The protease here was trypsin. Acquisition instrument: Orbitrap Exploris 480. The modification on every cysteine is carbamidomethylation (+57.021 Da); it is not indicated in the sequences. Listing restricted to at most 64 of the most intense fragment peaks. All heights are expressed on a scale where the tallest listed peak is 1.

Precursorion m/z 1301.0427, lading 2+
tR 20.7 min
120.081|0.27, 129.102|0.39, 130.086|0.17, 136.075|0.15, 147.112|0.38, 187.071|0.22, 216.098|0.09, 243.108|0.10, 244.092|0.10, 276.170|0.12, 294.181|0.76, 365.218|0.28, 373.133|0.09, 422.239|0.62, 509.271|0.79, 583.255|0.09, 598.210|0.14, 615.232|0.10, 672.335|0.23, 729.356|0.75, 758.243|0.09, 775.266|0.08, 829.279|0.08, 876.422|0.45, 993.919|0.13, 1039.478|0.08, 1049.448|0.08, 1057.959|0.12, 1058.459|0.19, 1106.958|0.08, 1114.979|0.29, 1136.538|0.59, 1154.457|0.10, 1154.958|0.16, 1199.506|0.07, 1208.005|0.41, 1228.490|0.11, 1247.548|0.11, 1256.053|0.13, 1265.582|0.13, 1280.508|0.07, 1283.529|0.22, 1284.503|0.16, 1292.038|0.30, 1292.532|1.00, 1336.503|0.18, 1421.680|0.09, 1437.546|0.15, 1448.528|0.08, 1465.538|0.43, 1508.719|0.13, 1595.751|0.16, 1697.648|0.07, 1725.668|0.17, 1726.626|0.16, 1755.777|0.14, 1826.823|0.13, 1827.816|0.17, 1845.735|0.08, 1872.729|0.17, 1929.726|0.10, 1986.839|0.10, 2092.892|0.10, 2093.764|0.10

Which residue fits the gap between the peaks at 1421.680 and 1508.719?
Gap: 87.039 | Match: serine (S) | Residue mass: 87.032

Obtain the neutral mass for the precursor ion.
By the relation M = (m/z − 1.00728) × 2, M is 2600.071 Da.

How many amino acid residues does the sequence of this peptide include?
23 amino acid residues.

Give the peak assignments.
y1+ +K 147.112
y2+ +F 294.181
y3+ +A 365.218
y4+ +G 422.239
y5+ +S 509.271
y6+ +Y 672.335
y7+ +G 729.356
y8+ +F 876.422
y9+ +Y 1039.478
y10+ +P 1136.538
y11+ +E 1265.582
y12+ +R 1421.680
y13+ +S 1508.719
y14+ +S 1595.751
y15+ +C 1755.777
y16+ +A 1826.823
y17+ +C 1986.839
y17++ 993.919
y18++ +Q 1057.959
y19++ +N 1114.979
y21++ +GE 1208.005
b2+ +GE 187.071
b3+ +G 244.092
b4+ +E 373.133
b6+ +NQ 615.232
b7+ +C 775.266
b12+ 1336.503
b13+ +E 1465.538
b15+ +PY 1725.668
b16+ +F 1872.729
b17+ +G 1929.726
b21++ 1154.457
y1-H2O+ 129.102
y1-NH3+ 130.086
y2-H2O+ 276.170
y18-NH3++ 1049.448
y21-NH3++ 1199.506
b6-NH3+ 598.210
b7-NH3+ 758.243
b8-NH3+ 829.279
b13-NH3+ 1448.528
a3+ 216.098
a13+ 1437.546
p-H2O++ 1292.038
p-NH3++ 1292.532
internal NQ 243.108
imm F 120.081
imm Y 136.075
y18++ 13C 1058.459
b21++ 13C 1154.958
y16+ 13C 1827.816

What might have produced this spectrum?
GEGENQCACSSREPYFGYSGAFK [0.99]